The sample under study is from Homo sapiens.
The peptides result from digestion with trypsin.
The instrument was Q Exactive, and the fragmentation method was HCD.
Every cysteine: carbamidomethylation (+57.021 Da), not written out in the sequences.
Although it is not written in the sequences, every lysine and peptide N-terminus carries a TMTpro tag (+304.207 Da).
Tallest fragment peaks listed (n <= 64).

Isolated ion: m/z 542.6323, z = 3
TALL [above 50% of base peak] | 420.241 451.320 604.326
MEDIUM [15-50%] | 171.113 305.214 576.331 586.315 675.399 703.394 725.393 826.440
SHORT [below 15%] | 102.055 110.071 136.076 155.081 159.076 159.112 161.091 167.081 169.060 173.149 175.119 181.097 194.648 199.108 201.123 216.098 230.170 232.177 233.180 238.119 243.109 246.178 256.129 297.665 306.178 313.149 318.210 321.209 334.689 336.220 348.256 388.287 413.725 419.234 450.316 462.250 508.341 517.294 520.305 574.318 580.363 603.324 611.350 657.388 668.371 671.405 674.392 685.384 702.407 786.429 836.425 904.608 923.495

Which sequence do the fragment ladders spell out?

From precursor m/z 542.6323 and charge 3+, the neutral mass comes to 1624.875 Da.

From a start of water plus a proton (19.018), the y ions read from the C-terminal end:
y1 451.320: +432.302 = K(+304.21)
y2 611.350: +160.030 = C(+57.02)
y3 668.371: +57.021 = G
y4 725.393: +57.022 = G
y5 826.440: +101.047 = T
y6 923.495: +97.055 = P
Intact peptide (MH+) less the final y ion: 702.39 = a gap (residues unknown)

In the b series, reading runs from the N-terminus and begins at a proton (1.007):
b1 420.241: +419.234 = D with the terminal +304.21
b2 517.294: +97.053 = P
b3 604.326: +87.032 = S
b4 703.394: +99.068 = V

The matched peptide reads DPSVPTGGCK and has a calculated mass of 1624.874 Da.

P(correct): 99%
Peaks accounted for:
y(1) 451.320
y(2) 611.350
y(2)++ 306.178
y(3) 668.371
y(3)++ 334.689
y(4) 725.393
y(5) 826.440
y(5)++ 413.725
y(6) 923.495
y(6)++ 462.250
b(1) 420.241
b(2) 517.294
b(3) 604.326
b(4) 703.394
y(2)-NH3++ 297.665
b(3)-H2O 586.315
b(4)-H2O 685.384
a(3) 576.331
a(4) 675.399
int(TG) 159.076
int(PT-CO) 171.113
int(PT-H2O) 181.097
int(PT) 199.108
int(TGG) 216.098
int(PTG-H2O) 238.119
int(PTG) 256.129
int(PTGG) 313.149
tag ion 305.214